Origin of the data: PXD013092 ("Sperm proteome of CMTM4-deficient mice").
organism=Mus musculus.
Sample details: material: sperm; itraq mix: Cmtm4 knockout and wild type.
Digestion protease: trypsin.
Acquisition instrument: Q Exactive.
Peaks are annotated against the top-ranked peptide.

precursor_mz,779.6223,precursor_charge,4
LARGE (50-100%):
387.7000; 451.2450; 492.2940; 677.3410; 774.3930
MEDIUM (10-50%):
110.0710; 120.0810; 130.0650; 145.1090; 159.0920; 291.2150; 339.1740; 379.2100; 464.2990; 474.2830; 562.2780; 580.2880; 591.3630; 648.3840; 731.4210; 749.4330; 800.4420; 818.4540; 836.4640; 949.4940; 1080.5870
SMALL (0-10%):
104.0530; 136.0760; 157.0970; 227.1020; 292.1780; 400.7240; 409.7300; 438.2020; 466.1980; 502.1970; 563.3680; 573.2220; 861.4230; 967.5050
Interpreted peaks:
M immonium 104.0530
H immonium 110.0710
F immonium 120.0810
intact tag 145.1090
VG internal 157.0970
W immonium 159.0920
PE internal 227.1020
y1+ 291.2150
b1+ 292.1780
y4++ 339.1740
b2+ 379.2100
y5++ 387.7000
y2+ 451.2450
a3+ 464.2990
b3-H2O+ 474.2830
b3+ 492.2940
y3-H2O+ 562.2780
a4+ 563.3680
y3+ 580.2880
b4+ 591.3630
b5+ 648.3840
y4+ 677.3410
b6-H2O+ 731.4210
b6+ 749.4330
y5+ 774.3930
b7-H2O+ 818.4540
b7+ 836.4640
y6+ 861.4230
b8-H2O+ 949.4940
b8+ 967.5050
b9+ 1080.5870
Possible peptides:
1. (+144.10)-FSLVGTSMIFC(+57.02)AGHNTWSNSPPEC(+57.02)K(+144.10) (confidence 99%)
PTMs: an iTRAQ 4-plex tag on the N-terminus, carbamidomethylation on C11, carbamidomethylation on C24 and an iTRAQ 4-plex tag on K25; Molecular formula: C131[13C]6H207N35[15N]2O40S3; Mass error: -0.1 ppm; Share of listed intensity explained: 91%; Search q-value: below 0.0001; Protein match: Membrane cofactor protein (Cd46, O88174); Location: 211-235; Precursor neutral mass: 3114.460 Da; Residues whose order the peaks leave open: F10-N19